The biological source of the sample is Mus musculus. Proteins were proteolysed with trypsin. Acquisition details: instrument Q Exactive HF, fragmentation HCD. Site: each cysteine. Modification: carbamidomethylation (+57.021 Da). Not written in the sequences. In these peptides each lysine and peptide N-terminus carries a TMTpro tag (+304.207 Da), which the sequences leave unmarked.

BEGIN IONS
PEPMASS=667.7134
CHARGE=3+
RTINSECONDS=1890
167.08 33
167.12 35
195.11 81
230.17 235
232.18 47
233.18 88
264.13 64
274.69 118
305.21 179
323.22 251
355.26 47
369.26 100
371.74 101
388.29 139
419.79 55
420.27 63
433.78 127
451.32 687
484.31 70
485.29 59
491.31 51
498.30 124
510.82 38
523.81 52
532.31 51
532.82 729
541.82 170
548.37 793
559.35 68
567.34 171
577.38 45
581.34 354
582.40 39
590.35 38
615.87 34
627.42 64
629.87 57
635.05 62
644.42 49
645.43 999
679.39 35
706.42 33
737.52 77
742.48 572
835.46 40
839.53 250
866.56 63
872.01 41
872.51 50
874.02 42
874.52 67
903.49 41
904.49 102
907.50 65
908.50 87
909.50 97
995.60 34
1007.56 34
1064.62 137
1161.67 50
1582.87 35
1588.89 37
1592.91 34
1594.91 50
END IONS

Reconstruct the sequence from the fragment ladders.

Precursor m/z 667.7134, charge 3+, neutral mass 2000.118 Da.

y ions, from the C-terminus, starting at water plus a proton (19.018):
y1 451.32: +432.30 = K(+304.21)
y2 548.37: +97.05 = P
y3 645.43: +97.06 = P
y4 742.48: +97.05 = P
y5 839.53: +97.05 = P
The whole peptide (MH+) lies 1161.60 above the last y ion, matching residues left unassigned

b series, N-terminal residue first, counted from a proton (1.007):
b1 737.52: +736.51 = K(+304.21) with the terminal +304.21
b2 866.56: +129.04 = E
b3 995.60: +129.04 = E

Across the two ladders, b 995.60 to the complement of y 839.53: 167.00 = S(+79.97)

We match the spectrum to KEES[Phospho]PPPPK, calculated mass 2000.117 Da.

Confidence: very high
Peak annotations: 167.12 internal-PP-CO, 195.11 internal-PP, 274.69 y2++, 305.21 intact tag, 323.22 y3++, 369.26 b1++, 371.74 y4++, 420.27 y5++, 433.78 b2++, 451.32 y1, 498.30 b3++, 532.82 b4-H3PO4++, 548.37 y2, 581.34 b5-H3PO4++, 627.42 y3-H2O, 629.87 b6-H3PO4++, 635.05 precursor-H3PO4+++, 645.43 y3, 737.52 b1, 742.48 y4, 839.53 y5, 866.56 b2, 995.60 b3, 1064.62 b4-H3PO4, 1161.67 b5-H3PO4